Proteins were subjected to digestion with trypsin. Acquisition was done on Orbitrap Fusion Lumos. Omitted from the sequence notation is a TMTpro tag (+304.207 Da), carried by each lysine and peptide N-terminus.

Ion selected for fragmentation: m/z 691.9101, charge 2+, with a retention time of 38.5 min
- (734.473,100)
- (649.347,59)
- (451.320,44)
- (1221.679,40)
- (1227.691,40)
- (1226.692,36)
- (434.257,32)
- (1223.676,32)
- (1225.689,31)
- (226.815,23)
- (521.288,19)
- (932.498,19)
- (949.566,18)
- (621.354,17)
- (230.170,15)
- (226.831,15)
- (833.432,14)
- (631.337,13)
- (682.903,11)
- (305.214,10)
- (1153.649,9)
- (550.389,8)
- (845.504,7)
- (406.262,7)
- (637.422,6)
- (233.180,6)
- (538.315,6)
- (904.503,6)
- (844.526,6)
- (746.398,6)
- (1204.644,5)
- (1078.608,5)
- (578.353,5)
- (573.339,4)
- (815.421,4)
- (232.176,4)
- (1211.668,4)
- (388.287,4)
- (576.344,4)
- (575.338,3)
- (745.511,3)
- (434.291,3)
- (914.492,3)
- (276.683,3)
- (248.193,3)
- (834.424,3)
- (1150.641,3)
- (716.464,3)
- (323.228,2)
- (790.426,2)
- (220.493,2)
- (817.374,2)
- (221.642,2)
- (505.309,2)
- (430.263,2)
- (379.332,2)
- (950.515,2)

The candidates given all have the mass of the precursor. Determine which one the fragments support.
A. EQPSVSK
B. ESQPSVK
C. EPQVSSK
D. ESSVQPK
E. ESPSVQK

It's B: ESQPSVK. A count of matched b and y ions gives 6 for A, 11 for B, 4 for C, 5 for D and 5 for E.

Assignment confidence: firm, 99%
Ion assignments: 451.320 (y1) | 550.389 (y2) | 637.422 (y3) | 734.473 (y4) | 949.566 (y6) | 434.257 (b1) | 521.288 (b2) | 649.347 (b3) | 746.398 (b4) | 833.432 (b5) | 932.498 (b6) | 434.291 (y1-NH3) | 716.464 (y4-H2O) | 844.526 (y5-H2O) | 845.504 (y5-NH3) | 631.337 (b3-H2O) | 815.421 (b5-H2O) | 914.492 (b6-H2O) | 406.262 (a1) | 621.354 (a3) | 904.503 (a6) | 682.903 (precursor-H2O^2) | 305.214 (whole tag)